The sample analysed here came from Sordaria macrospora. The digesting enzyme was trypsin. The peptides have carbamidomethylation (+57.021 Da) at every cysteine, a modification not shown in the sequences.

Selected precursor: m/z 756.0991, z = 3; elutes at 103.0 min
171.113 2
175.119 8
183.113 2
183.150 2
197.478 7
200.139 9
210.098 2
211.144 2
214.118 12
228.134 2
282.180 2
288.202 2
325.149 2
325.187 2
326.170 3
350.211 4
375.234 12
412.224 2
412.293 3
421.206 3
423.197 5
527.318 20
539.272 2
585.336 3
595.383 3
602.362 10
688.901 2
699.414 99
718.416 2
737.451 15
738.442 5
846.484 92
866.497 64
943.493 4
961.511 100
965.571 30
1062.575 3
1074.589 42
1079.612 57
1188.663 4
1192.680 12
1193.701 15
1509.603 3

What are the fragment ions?
961.511 = y8, 699.414 = y6, 846.484 = y7, 866.497 = b8, 1079.612 = b10, 1074.589 = y9, 965.571 = b9, 527.318 = b5, 737.451 = b7, 1192.680 = b11, 214.118 = int VN, 375.234 = y3, 602.362 = y5, 200.139 = int NL-CO, 175.119 = y1, 350.211 = y6^2, 943.493 = y8-H2O, 585.336 = y5-NH3, 1062.575 = b10-NH3, 412.293 = b4, 326.170 = int LDP, 183.150 = int PL-CO, 211.144 = int PL, 325.187 = int PNI, 288.202 = y2, 282.180 = b3-NH3, 228.134 = int NL, 171.113 = int GL

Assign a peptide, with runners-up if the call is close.
* KGLLDPLEVNLLDFPNISIR (99%)

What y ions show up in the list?
y1, y2, y3, y5, y6, y7, y8 and y9.